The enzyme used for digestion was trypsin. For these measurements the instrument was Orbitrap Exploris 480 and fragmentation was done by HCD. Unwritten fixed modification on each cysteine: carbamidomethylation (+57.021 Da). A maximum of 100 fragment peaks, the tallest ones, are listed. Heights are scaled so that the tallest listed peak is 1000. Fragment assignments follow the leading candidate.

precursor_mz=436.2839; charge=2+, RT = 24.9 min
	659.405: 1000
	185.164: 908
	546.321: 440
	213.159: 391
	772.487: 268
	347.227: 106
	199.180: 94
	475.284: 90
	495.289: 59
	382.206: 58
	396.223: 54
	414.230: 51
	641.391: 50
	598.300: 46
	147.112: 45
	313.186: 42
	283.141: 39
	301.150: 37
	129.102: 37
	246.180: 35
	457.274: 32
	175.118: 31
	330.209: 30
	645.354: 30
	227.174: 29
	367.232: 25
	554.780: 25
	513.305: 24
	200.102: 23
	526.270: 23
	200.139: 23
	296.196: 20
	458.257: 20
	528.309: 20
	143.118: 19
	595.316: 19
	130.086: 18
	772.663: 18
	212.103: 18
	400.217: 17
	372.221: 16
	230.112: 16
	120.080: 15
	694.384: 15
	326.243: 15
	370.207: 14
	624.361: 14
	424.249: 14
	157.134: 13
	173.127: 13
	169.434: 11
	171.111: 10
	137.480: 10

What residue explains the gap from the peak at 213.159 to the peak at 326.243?
It works out to 113.084, which fits leucine or isoleucine (L/I) (residue mass 113.084).

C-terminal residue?
K, that is, lysine.

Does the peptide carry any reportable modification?
None.

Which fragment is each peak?
659.405 is y(6); 185.164 is a(2); 546.321 is y(5); 213.159 is b(2); 772.487 is y(7); 347.227 is y(3); 199.180 is internal LI-CO; 475.284 is y(4); 414.230 is internal IAQT; 641.391 is y(6)-H2O; 147.112 is y(1); 313.186 is internal IAQ; 283.141 is internal AQT-H2O; 301.150 is internal AQT; 129.102 is y(1)-H2O; 246.180 is y(2); 457.274 is y(4)-H2O; 330.209 is y(6)^2; 227.174 is internal LI; 200.102 is internal AQ; 458.257 is y(4)-NH3; 528.309 is y(5)-H2O; 130.086 is y(1)-NH3; 212.103 is internal QT-H2O; 400.217 is internal AQTV; 230.112 is internal QT; 326.243 is b(3)

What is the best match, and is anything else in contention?
VLIAQTVK [high]

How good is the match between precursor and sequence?
Calculated m/z: 436.2842; error: -0.7 ppm.

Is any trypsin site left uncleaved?
None.

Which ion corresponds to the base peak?
The ion at m/z 659.405 is y(6), corresponding to the last 6 residues (IAQTVK), charge 1+.

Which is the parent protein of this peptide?
Wings apart-like protein homolog 1 (wapl-1, H2L0H5), residues 564 to 571.